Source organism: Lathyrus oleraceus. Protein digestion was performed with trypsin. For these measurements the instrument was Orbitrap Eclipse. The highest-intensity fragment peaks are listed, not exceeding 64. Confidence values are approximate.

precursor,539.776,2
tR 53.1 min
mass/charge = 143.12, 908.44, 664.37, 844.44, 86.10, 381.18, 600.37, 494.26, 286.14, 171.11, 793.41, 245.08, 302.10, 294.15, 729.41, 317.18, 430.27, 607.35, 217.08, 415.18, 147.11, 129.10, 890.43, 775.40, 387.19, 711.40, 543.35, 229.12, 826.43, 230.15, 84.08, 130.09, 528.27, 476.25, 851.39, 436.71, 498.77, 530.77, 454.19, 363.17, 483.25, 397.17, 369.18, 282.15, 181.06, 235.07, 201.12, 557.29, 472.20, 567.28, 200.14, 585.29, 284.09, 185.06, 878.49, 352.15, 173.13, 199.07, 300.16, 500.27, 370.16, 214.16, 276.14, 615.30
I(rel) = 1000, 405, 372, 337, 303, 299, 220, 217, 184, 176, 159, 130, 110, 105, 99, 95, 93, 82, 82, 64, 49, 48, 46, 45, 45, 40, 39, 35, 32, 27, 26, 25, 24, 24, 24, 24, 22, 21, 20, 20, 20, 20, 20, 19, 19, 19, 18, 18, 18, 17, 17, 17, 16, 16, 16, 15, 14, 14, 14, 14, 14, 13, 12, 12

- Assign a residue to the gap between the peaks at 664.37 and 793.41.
  The observed gap, 129.04, agrees with the residue mass of glutamate (E), 129.04.

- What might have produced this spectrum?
  GLDEGLLSM(ox)K 0.99

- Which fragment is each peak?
  * 147.11 = y1
* 294.15 = y2
* 381.18 = y3
* 494.26 = y4
* 607.35 = y5
* 664.37 = y6
* 793.41 = y7
* 908.44 = y8
* 171.11 = b2
* 286.14 = b3
* 415.18 = b4
* 472.20 = b5
* 585.29 = b6
* 129.10 = y1-H2O
* 130.09 = y1-NH3
* 230.15 = y2-CH4SO
* 276.14 = y2-H2O
* 317.18 = y3-CH4SO
* 363.17 = y3-H2O
* 430.27 = y4-CH4SO
* 476.25 = y4-H2O
* 543.35 = y5-CH4SO
* 600.37 = y6-CH4SO
* 729.41 = y7-CH4SO
* 775.40 = y7-H2O
* 844.44 = y8-CH4SO
* 890.43 = y8-H2O
* 397.17 = b4-H2O
* 454.19 = b5-H2O
* 567.28 = b6-H2O
* 143.12 = a2
* 387.19 = a4
* 557.29 = a6
* 530.77 = p-H2O(2+)
* 173.13 = internal-LS-CO
* 201.12 = internal-LS
* 217.08 = internal-DE-CO
* 229.12 = internal-LD
* 235.07 = internal-SM(ox)
* 245.08 = internal-DE
* 282.15 = internal-EGL-H2O
* 284.09 = internal-DEG-H2O
* 300.16 = internal-EGL
* 302.10 = internal-DEG
* 84.08 = immonium K-NH3
* 86.10 = immonium L/I

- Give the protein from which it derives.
  peptidylprolyl isomerase (KIW84_075613, A0A9D4VVT5, Pisum sativum), residues 172 to 181.